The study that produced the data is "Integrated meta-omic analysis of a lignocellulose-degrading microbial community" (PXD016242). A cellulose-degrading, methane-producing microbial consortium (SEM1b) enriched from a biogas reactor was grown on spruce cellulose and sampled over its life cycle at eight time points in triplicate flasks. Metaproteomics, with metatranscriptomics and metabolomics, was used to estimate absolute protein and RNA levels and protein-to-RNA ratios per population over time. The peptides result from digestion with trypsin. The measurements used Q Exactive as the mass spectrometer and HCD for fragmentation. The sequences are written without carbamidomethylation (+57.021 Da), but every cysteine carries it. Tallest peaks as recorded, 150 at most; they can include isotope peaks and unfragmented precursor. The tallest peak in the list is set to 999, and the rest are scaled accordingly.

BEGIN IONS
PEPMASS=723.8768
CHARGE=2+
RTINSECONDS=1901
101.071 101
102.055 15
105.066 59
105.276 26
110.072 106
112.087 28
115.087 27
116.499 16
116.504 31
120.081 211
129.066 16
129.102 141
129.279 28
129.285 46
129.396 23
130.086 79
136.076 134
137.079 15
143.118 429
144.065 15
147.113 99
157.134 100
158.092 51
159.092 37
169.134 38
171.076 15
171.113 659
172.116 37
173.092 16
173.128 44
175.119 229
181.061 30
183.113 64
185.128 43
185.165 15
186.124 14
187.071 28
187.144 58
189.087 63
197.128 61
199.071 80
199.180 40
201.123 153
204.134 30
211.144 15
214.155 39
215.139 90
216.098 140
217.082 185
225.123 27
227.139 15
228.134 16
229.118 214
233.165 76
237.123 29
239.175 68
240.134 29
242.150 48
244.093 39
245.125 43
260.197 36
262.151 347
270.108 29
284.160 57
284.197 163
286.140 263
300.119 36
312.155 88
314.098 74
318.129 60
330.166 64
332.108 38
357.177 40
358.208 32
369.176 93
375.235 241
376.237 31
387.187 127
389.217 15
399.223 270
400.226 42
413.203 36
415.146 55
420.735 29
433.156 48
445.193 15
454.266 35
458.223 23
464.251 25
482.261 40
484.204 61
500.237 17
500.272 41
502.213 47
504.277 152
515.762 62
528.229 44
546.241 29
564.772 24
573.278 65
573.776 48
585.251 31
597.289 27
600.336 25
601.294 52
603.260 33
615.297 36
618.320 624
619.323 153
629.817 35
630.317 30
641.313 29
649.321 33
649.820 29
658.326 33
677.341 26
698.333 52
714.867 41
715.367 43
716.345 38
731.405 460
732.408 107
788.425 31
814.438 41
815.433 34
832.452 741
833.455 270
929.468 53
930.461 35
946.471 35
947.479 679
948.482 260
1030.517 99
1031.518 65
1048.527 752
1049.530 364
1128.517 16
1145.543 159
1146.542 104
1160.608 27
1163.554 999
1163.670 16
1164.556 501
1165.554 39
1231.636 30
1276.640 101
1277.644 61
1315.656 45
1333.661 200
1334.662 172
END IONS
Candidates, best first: {"LGLDTDTINEISR": "99%"}
Modifications: none
Molecular formula: C60H103N17O24
Monoisotopic mass: 1445.7362 Da
Mass error: +2.0 ppm
Share of listed intensity explained: 81%
Bond coverage: 12 of 12
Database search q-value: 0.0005
Order not fixed by the main ion series: none
Matched peaks: 175.119 y1, 262.151 y2, 375.235 y3, 504.277 y4, 618.320 y5, 731.405 y6, 832.452 y7, 947.479 y8, 1048.527 y9, 1163.554 y10, 1276.640 y11, 1333.661 y12, 171.113 b2, 284.197 b3, 399.223 b4, 500.272 b5, 615.297 b6, 716.345 b7, 158.092 y1-NH3, 245.125 y2-NH3, 358.208 y3-NH3, 601.294 y5-NH3, 814.438 y7-H2O, 929.468 y8-H2O, 1030.517 y9-H2O, 515.762 y9-H2O++, 1145.543 y10-H2O, 573.278 y10-H2O++, 629.817 y11-H2O++, 1315.656 y12-H2O, 658.326 y12-H2O++, 482.261 b5-H2O, 597.289 b6-H2O, 698.333 b7-H2O, 143.118 a2, 714.867 prec-H2O++, 715.367 prec-NH3++, 173.128 int. IS-CO, 183.113 int. IS-H2O, 187.144 int. TI-CO, 189.087 int. DT-CO, 197.128 int. TI-H2O, 199.071 int. DT-H2O, 201.123 int. IS, 215.139 int. TI, 216.098 int. NE-CO, 217.082 int. DT, 228.134 int. IN, 229.118 int. LD, 244.093 int. NE, 286.140 int. GLD, 300.119 int. TDT-H2O, 312.155 int. LDT-H2O, 314.098 int. DTD-H2O, 318.129 int. TDT, 330.166 int. LDT, 332.108 int. DTD, 357.177 int. INE, 387.187 int. GLDT, 433.156 int. DTDT, 445.193 int. LDTD, 458.223 int. TINE, 102.055 imm(E), 112.087 imm(R-NH3), 172.116 b2 isotope, 376.237 y3 isotope, 400.226 b4 isotope, 573.776 y10-H2O++ isotope, 619.323 y5 isotope, 630.317 y11-H2O++ isotope, 732.408 y6 isotope, 833.455 y7 isotope, 948.482 y8 isotope, 1031.518 y9-H2O isotope, 1049.530 y9 isotope, 1146.542 y10-H2O isotope, 1164.556 y10 isotope, 1165.554 y10 2nd isotope, 1277.644 y11 isotope, 1334.662 y12 isotope